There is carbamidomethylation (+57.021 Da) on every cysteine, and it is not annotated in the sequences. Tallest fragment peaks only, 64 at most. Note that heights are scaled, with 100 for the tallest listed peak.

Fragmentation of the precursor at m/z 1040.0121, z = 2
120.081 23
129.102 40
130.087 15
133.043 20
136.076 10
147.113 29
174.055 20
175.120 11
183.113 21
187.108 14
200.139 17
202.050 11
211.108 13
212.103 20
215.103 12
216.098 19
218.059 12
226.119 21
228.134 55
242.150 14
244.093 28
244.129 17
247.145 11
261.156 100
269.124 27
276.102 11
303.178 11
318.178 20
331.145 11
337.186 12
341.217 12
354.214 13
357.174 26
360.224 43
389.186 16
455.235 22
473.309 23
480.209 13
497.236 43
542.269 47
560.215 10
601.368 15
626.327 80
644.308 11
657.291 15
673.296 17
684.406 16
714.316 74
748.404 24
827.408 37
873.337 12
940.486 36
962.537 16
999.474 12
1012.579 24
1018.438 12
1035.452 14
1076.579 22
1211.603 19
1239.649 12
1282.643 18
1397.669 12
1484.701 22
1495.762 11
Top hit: LNEW[+31.9898]SNNLNTLM[+15.9949]QLVNK [good, 85%]
Mods: dioxidation on W4 and oxidation on M12; Calculated mass: 2078.0103 Da; Matched intensity: 37%; Observed mass: 2078.010 Da; Residues whose order the peaks leave open: L1-N2, W4-L8, T10-L11
Peak labels: 129.102 is y(1)-H2O, 130.087 is y(1)-NH3, 147.113 is y(1), 200.139 is a(2), 211.108 is b(2)-NH3, 228.134 is b(2), 244.129 is y(2)-NH3, 261.156 is y(2), 341.217 is int. QLV, 357.174 is b(3), 360.224 is y(3), 389.186 is int. LM[+15.9949]Q, 473.309 is y(4), 601.368 is y(5), 684.406 is y(6)-CH4SO, 748.404 is y(6), 873.337 is b(7)-NH3, 962.537 is y(8), 1012.579 is y(9)-CH4SO, 1076.579 is y(9)

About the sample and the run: Organisms in this study: Spodoptera frugiperda and Trichoplusia ni. The sample: strain: Sf21; material: cells; extract: tryptic peptides, high pH reversed-phase prefractionated; method: MaxQuant Andromeda peak list, HCD FTMS. Digestion protease: trypsin. Where isotope peaks gave a fragment's charge, it was converted to its singly charged m/z.